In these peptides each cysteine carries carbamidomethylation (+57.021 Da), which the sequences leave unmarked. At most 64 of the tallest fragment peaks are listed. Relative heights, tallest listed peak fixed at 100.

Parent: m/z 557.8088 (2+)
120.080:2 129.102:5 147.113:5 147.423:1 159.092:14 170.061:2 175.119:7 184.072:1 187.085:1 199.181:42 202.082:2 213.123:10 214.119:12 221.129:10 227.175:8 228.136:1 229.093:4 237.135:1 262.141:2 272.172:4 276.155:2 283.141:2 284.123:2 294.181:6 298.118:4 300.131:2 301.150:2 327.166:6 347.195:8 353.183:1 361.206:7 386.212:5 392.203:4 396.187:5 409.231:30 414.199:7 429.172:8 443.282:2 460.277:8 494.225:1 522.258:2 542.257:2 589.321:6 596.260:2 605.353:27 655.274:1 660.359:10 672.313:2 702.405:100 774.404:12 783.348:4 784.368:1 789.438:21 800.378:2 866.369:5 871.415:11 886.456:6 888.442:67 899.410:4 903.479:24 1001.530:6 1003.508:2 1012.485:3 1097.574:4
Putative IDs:
- LINNAEIAEK [60%]
- ILNNAEIAEK [40%]
Precursor neutral mass: 1113.603 Da
Ion assignments, assuming the first:
129.102  y1-H2O
147.113  y1
199.181  a2
227.175  b2
276.155  y2
300.131  internal-NNA
347.195  y3
429.172  internal-NNAE
460.277  y4
589.321  y5
660.359  y6
774.404  y7
871.415  y8-NH3
888.442  y8
1001.530  y9

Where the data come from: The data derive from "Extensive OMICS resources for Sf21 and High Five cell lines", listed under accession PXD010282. The study's record names Spodoptera frugiperda and Trichoplusia ni. Sample conditions: strain: High Five; material: cells; extract: tryptic peptides, high pH reversed-phase prefractionated; method: MaxQuant Andromeda peak list, HCD FTMS. The digest was prepared with trypsin. Fragment peaks have been charge-reduced to 1+ wherever their charge could be determined.